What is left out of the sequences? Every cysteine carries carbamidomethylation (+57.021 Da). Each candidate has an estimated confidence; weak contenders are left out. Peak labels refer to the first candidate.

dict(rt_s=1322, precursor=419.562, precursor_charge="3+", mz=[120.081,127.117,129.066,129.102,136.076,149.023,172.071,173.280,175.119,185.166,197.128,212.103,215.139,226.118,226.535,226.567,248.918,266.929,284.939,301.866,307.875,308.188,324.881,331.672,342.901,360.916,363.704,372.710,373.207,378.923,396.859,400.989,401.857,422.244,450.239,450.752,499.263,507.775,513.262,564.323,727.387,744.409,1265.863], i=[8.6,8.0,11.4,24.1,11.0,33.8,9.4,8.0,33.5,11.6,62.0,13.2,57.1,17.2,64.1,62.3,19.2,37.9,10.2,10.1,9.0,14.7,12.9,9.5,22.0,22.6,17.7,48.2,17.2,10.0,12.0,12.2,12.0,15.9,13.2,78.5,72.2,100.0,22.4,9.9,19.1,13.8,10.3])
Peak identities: 175.119 y1 +R; 308.188 y5(2+); 744.409 y6 +E; 372.710 y6(2+); 422.244 y7(2+) +V; 450.752 y8(2+) +G; 507.775 y9(2+) +N; 564.323 y10(2+) +L; 513.262 b5; 727.387 y6-NH3; 363.704 y6-H2O(2+); 499.263 y9-NH3(2+); 215.139 a2; 172.071 internal-NG
Best hit: ELNGVELNGRR
ID confidence: almost certain, 99%
Other possibilities: none
PTMs: none | Theoretical neutral mass: 1255.6633 Da | Explained intensity: 47%

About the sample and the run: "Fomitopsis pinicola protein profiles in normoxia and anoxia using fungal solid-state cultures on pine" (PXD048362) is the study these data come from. Species sampled: Fomitopsis pinicola. Protein cleavage by trypsin. These spectra were measured on Orbitrap Exploris 480.